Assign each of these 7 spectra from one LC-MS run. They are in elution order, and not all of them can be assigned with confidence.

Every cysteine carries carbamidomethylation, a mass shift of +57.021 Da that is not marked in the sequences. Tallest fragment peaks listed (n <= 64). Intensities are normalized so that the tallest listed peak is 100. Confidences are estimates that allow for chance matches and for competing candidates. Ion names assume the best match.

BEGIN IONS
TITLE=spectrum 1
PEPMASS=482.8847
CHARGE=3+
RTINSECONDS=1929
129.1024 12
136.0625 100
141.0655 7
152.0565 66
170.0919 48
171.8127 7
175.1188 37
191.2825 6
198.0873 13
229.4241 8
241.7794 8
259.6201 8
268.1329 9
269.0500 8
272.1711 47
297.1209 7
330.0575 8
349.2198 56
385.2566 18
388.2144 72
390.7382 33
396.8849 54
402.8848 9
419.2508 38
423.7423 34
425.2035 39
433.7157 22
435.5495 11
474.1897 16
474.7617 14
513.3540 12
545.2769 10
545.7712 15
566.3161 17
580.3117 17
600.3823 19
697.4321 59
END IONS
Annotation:
mz,ion
175.1188,y1 +R
272.1711,y2 +P
385.2566,y3 +I
513.3540,y4 +K
600.3823,y5 +S
697.4321,y6 +P
349.2198,y6^2+
269.0500,b2 +TS(ph)
390.7382,y7-H3PO4^2+
545.2769,y9-H2O^2+
545.7712,y9-NH3^2+
Plausible peptides:
- TS(ph)AQTT(ph)PSKIPR 45%
- T(ph)SAQTT(ph)PSKIPR 25%
- TSAQT(ph)T(ph)PSKIPR 15%
- TS(ph)AQT(ph)TPSKIPR 5%
Organism: Homo sapiens

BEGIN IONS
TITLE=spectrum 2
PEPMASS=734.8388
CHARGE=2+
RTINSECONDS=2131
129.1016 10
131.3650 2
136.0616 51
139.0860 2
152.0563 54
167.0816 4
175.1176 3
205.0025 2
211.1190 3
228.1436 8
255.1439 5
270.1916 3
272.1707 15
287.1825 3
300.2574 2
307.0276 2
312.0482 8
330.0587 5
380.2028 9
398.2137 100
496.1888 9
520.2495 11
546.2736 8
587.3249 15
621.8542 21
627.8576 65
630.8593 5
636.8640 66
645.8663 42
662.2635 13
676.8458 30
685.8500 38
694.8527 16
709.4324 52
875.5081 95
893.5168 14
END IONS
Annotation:
mz,ion
175.1176,y1 +R
272.1707,y2 +P
709.4324,y6
228.1436,b2 +AR
496.1888,b4 +ST(ph)
255.1439,y2-NH3
875.5081,y8-H3PO4
211.1190,b2-NH3
398.2137,b4-H3PO4
662.2635,b6-H3PO4
287.1825,a3
685.8500,precursor-H3PO4^2+
Plausible peptides:
- ARST(ph)PS(ph)PVLQPR 75%
- ARS(ph)TPS(ph)PVLQPR 15%
Organism: Homo sapiens

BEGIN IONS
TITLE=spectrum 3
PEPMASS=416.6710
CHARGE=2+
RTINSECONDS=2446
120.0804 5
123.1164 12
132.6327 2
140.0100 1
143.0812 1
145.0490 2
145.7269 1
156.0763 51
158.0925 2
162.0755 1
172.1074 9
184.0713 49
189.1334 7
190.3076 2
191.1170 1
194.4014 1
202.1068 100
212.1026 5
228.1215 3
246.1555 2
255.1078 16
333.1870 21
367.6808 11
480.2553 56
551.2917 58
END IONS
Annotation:
mz,ion
246.1555,y2 +AR
333.1870,y3 +S
158.0925,y1-NH3
367.6808,precursor-H3PO4^2+
120.0804,imm F
Plausible peptides:
- GFS(ph)QSAR 90%
Elemental formula: C31H50N11O14P
Precursor error: -0.2 ppm
Organism: Homo sapiens

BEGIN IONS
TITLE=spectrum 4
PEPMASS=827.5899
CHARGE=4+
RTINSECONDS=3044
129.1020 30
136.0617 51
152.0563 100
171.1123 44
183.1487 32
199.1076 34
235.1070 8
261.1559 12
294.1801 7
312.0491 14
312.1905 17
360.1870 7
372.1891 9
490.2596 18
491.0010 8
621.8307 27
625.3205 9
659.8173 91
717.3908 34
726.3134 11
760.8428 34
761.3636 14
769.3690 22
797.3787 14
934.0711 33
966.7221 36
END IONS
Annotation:
mz,ion
261.1559,y2 +NK
490.2596,y4 +TQ
717.3908,y7 +GAV
659.8173,y12^2+
760.8428,y14^2+ +SD
199.1076,b2 +TP
312.1905,b3 +L
129.1020,y1-H2O
372.1891,y3-NH3
294.1801,b3-H2O
171.1123,a2
235.1070,internal-SF
Plausible peptides:
- TPLSFTNPLHS(ph)DDS(ph)DSDERNSDGAVTQNK 20%
- TPLSFT(ph)NPLHS(ph)DDSDSDERNSDGAVTQNK 15%
- TPLSFT(ph)NPLHSDDS(ph)DSDERNSDGAVTQNK 10%
- TPLS(ph)FTNPLHS(ph)DDSDSDERNSDGAVTQNK 10%

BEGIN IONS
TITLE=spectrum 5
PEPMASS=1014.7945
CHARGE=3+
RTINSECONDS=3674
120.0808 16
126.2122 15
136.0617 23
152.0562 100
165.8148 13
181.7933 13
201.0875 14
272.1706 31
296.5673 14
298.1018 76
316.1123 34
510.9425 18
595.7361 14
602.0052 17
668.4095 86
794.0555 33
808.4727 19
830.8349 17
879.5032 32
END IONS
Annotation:
mz,ion
272.1706,y2 +PR
668.4095,y6
201.0875,b2 +EA
316.1123,b3 +D
808.4727,y8-H3PO4
879.5032,y9-H3PO4
298.1018,b3-H2O
120.0808,imm F
Plausible peptides:
- EADLPMTAASHSSAFT(ph)PVTAAAS(ph)PVSLPR 25%
- EADLPMTAAS(ph)HSSAFTPVTAAAS(ph)PVSLPR 5%
- EADLPMTAASHSS(ph)AFTPVTAAAS(ph)PVSLPR 5%
- EADLPMTAASHS(ph)SAFTPVTAAAS(ph)PVSLPR 5%

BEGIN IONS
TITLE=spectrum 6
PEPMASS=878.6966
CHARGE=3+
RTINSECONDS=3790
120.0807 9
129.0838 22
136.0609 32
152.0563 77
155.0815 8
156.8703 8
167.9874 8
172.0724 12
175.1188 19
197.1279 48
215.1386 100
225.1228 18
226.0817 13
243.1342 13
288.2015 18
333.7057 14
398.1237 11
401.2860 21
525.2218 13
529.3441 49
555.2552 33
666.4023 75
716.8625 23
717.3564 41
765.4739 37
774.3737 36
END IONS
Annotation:
mz,ion
175.1188,y1 +R
288.2015,y2 +L
401.2860,y3 +L
529.3441,y4 +Q
666.4023,y5 +H
333.7057,y5^2+
765.4739,y6 +V
243.1342,b2 +EI
225.1228,b2-H2O
215.1386,a2
172.0724,internal-NG
120.0807,imm F
Plausible peptides:
- EIENGNS(ph)FDS(ph)SGDELDVHQLLR 30%
- EIENGNS(ph)FDSS(ph)GDELDVHQLLR 30%
- EIENGNSFDS(ph)S(ph)GDELDVHQLLR 30%
Organism: Homo sapiens

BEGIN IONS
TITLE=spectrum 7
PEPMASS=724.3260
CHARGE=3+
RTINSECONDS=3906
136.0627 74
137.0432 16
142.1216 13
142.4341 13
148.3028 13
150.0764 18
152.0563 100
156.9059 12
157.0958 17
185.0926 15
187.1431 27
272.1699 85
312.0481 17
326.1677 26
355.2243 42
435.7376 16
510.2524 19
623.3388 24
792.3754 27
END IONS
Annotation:
mz,ion
272.1699,y2 +PR
326.1677,y5^2+ +LVS(ph)
355.2243,y6-H3PO4^2+
Plausible peptides:
- (ac)-MEPS(ph)PAAGGLETTRLVS(ph)PR 45%
- (ac)-MEPSPAAGGLETT(ph)RLVS(ph)PR 5%
- (ac)-MEPSPAAGGLET(ph)TRLVS(ph)PR 5%

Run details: This one is from Homo sapiens. Protease used: trypsin. Instrument for these spectra: Q Exactive Plus.